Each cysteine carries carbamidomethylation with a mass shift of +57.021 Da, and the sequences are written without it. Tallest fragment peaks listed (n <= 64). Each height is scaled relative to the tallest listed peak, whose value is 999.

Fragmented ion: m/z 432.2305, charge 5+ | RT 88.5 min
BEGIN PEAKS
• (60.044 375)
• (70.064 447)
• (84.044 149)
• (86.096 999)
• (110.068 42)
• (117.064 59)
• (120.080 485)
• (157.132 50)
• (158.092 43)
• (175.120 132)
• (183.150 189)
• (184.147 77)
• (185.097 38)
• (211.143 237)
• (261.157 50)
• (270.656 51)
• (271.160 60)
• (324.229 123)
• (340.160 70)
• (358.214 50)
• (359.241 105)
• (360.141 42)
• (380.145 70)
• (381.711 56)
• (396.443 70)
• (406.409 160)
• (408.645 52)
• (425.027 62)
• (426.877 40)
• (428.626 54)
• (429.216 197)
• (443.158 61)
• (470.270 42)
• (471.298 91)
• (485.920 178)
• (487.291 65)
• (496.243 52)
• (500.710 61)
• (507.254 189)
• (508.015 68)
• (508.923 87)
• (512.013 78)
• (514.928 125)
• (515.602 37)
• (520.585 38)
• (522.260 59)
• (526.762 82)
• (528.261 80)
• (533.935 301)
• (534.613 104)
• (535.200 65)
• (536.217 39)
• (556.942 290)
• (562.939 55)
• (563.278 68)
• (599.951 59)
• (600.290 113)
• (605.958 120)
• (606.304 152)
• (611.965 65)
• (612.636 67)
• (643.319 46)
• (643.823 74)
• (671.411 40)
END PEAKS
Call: LPIFSGSGLPHNDLALQIAR with a calcium ion in place of two protons (+37.947 Da); the site is not settled
Confidence in the match: probable, 90%
Protein match: A-type ATP synthase subunit B (atpB, I3R1D2); Position in protein: 145-164
Matched peaks: 60.04 is immonium S; 70.06 is immonium P; 84.04 is immonium Q-NH3; 86.10 is immonium L/I; 120.08 is immonium F; 158.09 is y1-NH3; 175.12 is y1; 183.15 is a2; 211.14 is b2; 324.23 is b3; 358.21 is PIF internal; 359.24 is y3; 428.63 is p-H2O⁵⁺; 429.22 is y11³⁺; 470.27 is y4-NH3; 471.30 is b4; 485.92 is y13³⁺; 487.29 is y4; 514.93 is y14³⁺; 533.94 is y15³⁺; 562.94 is y16³⁺; 563.28 is y16³⁺ isotope; 611.97 is y17³⁺; 643.32 is y11²⁺; 671.41 is y6

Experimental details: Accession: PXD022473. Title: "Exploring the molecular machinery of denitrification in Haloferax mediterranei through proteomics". Species sampled: Haloferax mediterranei ATCC 33500. Sample conditions: strain: R-4 (ATCC 33500); material: membrane fraction (detergent micelles); genotype: wild type; treatment: anaerobic with 50 mM nitrate (denitrifying); time: 6 days anaerobic incubation; medium: 20% salt water with 0.5% yeast extract; extract: Triton X-100 solubilised membrane proteins; method: reversed-phase peptide LC, positive ESI QTOF, Auto MS/MS. Digest: trypsin. The method of fragmentation was CID.